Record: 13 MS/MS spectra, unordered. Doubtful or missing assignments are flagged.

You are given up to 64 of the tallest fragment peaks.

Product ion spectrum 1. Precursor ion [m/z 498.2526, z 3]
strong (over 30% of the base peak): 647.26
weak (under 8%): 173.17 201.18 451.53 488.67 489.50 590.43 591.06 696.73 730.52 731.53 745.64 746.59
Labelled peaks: 173.17 a2; 451.53 y8(2+); 488.67 b8(2+); 590.43 y10(2+); 647.26 y11(2+)
Candidates:
1. TVLYDFHVENGAK, probability 90%

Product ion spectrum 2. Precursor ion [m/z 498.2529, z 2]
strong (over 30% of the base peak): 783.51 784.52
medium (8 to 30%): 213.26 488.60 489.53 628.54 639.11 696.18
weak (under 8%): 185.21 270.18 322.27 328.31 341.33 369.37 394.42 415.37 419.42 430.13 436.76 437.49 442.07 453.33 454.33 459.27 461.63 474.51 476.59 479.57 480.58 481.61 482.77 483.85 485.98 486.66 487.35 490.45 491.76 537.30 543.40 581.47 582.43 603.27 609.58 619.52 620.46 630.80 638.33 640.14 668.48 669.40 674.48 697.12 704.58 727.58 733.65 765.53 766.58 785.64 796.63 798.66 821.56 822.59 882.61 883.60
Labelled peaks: 213.26 b2; 322.27 y2; 328.31 b3; 415.37 b4; 453.33 y3; 454.33 y3 M+1; 489.53 precursor-H2O(2+); 543.40 b5; 581.47 y4; 582.43 y4 M+1; 668.48 y5; 669.40 y5 M+1; 674.48 b6; 765.53 y6-H2O; 783.51 y6; 784.52 y6 M+1; 821.56 b7; 822.59 b7 M+1; 882.61 y7; 883.60 y7 M+1
Candidates:
1. LVDSQMFR, probability 99%

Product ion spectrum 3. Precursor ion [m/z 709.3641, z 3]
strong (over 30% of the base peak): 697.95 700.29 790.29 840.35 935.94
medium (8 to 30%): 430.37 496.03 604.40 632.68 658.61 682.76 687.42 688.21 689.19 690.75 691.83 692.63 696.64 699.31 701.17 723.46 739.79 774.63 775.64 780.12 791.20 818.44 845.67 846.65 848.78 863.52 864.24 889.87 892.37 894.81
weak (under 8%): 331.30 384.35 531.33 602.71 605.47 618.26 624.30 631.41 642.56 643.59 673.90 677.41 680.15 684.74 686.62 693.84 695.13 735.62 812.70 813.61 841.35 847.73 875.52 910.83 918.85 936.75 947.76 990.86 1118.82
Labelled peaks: 331.30 y3; 430.37 y4; 496.03 y9(2+); 632.68 y12(2+); 658.61 y6; 689.19 y13(2+); 739.79 y14(2+); 790.29 y15(2+); 840.35 b16-H2O(2+) or b16-NH3(2+); 848.78 b16(2+); 863.52 b8 or y16(2+); 892.37 y17(2+); 935.94 y18(2+)
Candidates:
1. QQSGFTTLTGDGFKLDVPSK, probability 99%

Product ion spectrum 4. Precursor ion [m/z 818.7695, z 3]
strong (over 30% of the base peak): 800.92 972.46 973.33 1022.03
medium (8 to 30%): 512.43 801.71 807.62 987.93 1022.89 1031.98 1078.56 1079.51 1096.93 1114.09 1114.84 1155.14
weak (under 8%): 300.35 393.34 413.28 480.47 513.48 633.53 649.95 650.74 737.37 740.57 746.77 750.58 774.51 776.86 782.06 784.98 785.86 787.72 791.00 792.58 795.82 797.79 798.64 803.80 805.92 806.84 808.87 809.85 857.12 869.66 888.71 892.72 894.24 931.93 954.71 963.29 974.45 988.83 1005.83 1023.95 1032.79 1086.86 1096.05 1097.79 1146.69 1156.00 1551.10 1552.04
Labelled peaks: 300.35 b3; 393.34 y3; 413.28 b4; 480.47 y4; 512.43 b5; 513.48 b5 M+1; 740.57 y6; 787.72 y13(2+); 869.66 y7; 972.46 y17(2+); 987.93 b18(2+); 1031.98 b19(2+); 1078.56 y19(2+)
Candidates:
1. DLALVPANSTLVYEVEM[Oxidation]ISFVK, probability 99%

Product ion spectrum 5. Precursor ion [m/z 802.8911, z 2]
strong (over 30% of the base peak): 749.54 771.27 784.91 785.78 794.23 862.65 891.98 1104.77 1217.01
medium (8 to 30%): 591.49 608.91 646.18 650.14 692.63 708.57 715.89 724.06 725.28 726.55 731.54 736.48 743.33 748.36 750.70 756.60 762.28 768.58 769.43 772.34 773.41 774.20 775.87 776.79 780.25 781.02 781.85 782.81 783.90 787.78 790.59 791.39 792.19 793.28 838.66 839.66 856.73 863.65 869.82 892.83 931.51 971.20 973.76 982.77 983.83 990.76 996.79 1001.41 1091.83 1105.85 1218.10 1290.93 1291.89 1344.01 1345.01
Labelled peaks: 591.49 y4; 646.18 y10(2+); 692.63 y5; 725.28 y12(2+); 726.55 b7-NH3; 731.54 y6-H2O; 749.54 y6; 750.70 y6 M+1; 794.23 precursor-H2O(2+); 838.66 b8-H2O; 839.66 b8-NH3; 856.73 b8; 862.65 y7; 863.65 y7 M+1; 990.76 y8; 996.79 b10-H2O; 1104.77 y9; 1105.85 y9 M+1; 1290.93 y10; 1291.89 y10 M+1
Candidates:
1. VGSAWNQLGTWEEK, probability 99%

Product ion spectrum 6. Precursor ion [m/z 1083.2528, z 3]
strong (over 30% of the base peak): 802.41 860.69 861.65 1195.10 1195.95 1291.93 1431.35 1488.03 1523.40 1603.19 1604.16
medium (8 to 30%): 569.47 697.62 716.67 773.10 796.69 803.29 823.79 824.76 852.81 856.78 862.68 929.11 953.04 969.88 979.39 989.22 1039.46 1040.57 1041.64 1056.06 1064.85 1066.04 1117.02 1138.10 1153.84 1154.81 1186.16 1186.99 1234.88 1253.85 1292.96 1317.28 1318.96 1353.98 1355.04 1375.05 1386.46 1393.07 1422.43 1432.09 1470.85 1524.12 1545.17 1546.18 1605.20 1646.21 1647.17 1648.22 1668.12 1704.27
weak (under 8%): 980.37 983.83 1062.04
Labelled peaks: 569.47 b5-H2O; 716.67 b13(2+); 773.10 b14(2+); 802.41 y15(2+); 823.79 b15(2+); 852.81 y16(2+); 856.78 b8; 860.69 y8; 861.65 y8 M+1; 969.88 b9; 979.39 b18(2+); 1117.02 b10; 1195.10 b22(2+); 1234.88 y11; 1291.93 y12; 1292.96 y12 M+1; 1318.96 b12; 1393.07 y13; 1432.09 b13; 1545.17 b14; 1603.19 y15; 1604.16 y15 M+1; 1646.21 b15; 1647.17 b15 M+1; 1704.27 y16
Candidates:
1. AFRPDGVILFSDILTPLTGM[Oxidation]NIPFDILAGK, probability 90%

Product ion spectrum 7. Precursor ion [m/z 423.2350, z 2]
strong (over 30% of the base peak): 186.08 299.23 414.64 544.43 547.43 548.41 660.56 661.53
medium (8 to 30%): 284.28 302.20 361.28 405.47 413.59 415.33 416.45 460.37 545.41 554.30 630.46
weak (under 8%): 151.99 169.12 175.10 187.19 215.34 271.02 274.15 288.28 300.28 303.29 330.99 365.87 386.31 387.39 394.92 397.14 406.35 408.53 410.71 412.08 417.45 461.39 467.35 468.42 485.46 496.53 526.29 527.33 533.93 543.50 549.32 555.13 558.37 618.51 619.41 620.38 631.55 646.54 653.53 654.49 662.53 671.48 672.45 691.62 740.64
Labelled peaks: 169.12 b2-NH3; 186.08 b2; 299.23 b3; 361.28 y2; 386.31 b4; 414.64 precursor-H2O(2+); 460.37 y3; 461.39 y3 M+1; 467.35 b5-H2O; 485.46 b5; 547.43 y4; 548.41 y4 M+1; 654.49 b6-NH3; 660.56 y5; 661.53 y5 M+1; 671.48 b6; 672.45 b6 M+1
Candidates:
1. GQISVWR, probability 99%

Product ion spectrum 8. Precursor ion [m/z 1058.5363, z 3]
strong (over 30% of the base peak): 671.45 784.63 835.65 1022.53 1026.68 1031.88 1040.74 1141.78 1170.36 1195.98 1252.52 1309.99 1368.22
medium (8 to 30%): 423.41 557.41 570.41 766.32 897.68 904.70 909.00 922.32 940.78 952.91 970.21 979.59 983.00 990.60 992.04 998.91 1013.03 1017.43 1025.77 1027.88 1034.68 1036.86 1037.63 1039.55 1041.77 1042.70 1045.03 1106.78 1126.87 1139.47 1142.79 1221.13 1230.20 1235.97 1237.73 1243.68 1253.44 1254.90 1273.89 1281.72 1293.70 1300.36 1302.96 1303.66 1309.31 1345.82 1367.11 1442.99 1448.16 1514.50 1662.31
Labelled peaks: 423.41 y3; 557.41 b6; 570.41 y4; 671.45 y5; 784.63 y6; 835.65 b8; 897.68 y7; 1017.43 b19(2+); 1026.68 y8; 1126.87 y19(2+); 1139.47 b21(2+); 1141.78 y9; 1142.79 y9 M+1; 1170.36 y20(2+); 1195.98 b22(2+); 1235.97 y21(2+); 1237.73 y10-NH3; 1252.52 b23(2+); 1254.90 y10; 1302.96 b24(2+); 1309.31 y22(2+); 1514.50 b27(2+)
Candidates:
1. ISGDAIFMSPTLTITIEEIDELITM[Oxidation]FEK, probability 99%

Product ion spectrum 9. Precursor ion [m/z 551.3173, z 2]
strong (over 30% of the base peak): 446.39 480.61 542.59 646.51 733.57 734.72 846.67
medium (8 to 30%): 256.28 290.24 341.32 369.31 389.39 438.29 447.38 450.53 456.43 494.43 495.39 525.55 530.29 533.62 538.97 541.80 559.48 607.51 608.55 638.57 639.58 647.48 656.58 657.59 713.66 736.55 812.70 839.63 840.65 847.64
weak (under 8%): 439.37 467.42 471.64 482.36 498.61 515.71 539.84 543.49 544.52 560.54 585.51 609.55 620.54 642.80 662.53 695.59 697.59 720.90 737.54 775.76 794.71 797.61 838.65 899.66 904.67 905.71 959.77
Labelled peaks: 256.28 b3; 290.24 y2; 341.32 a4; 369.31 b4; 389.39 y3; 446.39 y4; 447.38 y4 M+1; 456.43 b5; 480.61 y9(2+); 542.59 precursor-H2O(2+); 559.48 y5; 560.54 y5 M+1; 638.57 b7-H2O; 639.58 b7-H2O M+1; 646.51 y6; 647.48 y6 M+1; 656.58 b7; 657.59 b7 M+1; 695.59 b8-H2O; 713.66 b8; 733.57 y7; 734.72 y7 M+1; 794.71 b9-H2O; 812.70 b9; 846.67 y8; 847.64 y8 M+1; 899.66 a10; 959.77 y9
Candidates:
1. AALLSSLGVDR, probability 99%

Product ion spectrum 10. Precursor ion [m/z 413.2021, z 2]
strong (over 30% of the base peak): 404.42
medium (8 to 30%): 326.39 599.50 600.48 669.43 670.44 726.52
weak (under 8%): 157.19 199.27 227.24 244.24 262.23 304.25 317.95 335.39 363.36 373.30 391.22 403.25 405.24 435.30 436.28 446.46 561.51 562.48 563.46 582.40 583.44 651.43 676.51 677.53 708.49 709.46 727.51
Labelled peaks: 227.24 b3-NH3; 304.25 y2; 326.39 y5-H2O(2+); 335.39 y5(2+); 373.30 b4-H2O; 404.42 precursor-H2O(2+); 435.30 y3; 436.28 y3 M+1; 582.40 y4; 583.44 y4 M+1; 669.43 y5; 670.44 y5 M+1; 726.52 y6; 727.51 y6 M+1
Candidates:
1. VGSFMER, probability 99%

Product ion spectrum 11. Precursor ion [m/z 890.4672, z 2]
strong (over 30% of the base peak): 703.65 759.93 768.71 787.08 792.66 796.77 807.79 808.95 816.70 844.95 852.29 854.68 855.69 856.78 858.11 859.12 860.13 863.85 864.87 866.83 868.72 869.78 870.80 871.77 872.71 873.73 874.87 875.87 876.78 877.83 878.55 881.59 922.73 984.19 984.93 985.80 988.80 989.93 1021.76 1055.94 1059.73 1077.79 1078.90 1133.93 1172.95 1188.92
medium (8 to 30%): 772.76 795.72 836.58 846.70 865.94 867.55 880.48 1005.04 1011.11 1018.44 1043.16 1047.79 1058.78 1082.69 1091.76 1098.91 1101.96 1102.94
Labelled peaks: 703.65 y6; 792.66 b7; 881.59 precursor-H2O(2+); 988.80 y8; 989.93 y8 M+1; 1077.79 b9; 1078.90 b9 M+1; 1101.96 y9; 1102.94 y9 M+1; 1188.92 y10
Candidates:
1. TSFQQSLVWSLEQVK, probability 55%

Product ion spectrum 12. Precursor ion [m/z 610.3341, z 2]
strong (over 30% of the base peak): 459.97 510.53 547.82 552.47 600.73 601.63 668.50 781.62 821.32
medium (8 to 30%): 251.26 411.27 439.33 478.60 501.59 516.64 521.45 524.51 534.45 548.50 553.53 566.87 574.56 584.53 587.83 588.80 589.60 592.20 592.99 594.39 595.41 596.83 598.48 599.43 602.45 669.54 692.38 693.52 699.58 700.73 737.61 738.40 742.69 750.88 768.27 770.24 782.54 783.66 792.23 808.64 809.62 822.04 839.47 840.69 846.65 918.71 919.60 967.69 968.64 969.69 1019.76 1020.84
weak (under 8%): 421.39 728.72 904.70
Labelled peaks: 421.39 b4-H2O; 439.33 b4; 459.97 y7(2+); 510.53 y8(2+); 521.45 y4; 534.45 b5-H2O; 552.47 b5; 553.53 b5 M+1; 601.63 precursor-H2O(2+); 668.50 y5; 669.54 y5 M+1; 699.58 b6; 781.62 y6; 782.54 y6 M+1; 846.65 b7; 918.71 y7; 919.60 y7 M+1; 1019.76 y8; 1020.84 y8 M+1
Candidates:
1. SLTHIFFAQR, probability 99%

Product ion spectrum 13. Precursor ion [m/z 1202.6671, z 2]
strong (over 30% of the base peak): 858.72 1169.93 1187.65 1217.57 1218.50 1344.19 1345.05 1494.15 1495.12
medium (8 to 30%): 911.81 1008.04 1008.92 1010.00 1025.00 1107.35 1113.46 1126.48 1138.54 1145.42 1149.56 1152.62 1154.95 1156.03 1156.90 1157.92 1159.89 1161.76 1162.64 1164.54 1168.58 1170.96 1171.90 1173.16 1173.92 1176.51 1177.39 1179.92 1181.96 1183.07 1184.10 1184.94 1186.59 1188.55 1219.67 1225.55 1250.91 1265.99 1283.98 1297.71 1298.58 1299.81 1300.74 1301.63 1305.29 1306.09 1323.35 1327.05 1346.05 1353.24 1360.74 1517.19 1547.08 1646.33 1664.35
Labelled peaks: 858.72 y8; 911.81 b9; 1138.54 y22(2+); 1169.93 y11; 1170.96 y11 M+1; 1283.98 y12; 1494.15 y14; 1495.12 y14 M+1; 1547.08 b15
Candidates:
1. EALQAEVGLPINPDVPVIGFIGR, probability 90%

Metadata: The sample under study is from Selaginella moellendorffii. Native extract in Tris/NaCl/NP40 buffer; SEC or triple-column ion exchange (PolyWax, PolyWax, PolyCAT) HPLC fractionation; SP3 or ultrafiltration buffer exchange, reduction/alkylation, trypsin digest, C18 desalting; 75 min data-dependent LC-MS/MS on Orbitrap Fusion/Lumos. The digestion used trypsin. The measurements were made on Orbitrap Fusion Lumos. Expect fragment mass errors of up to 0.5 m/z.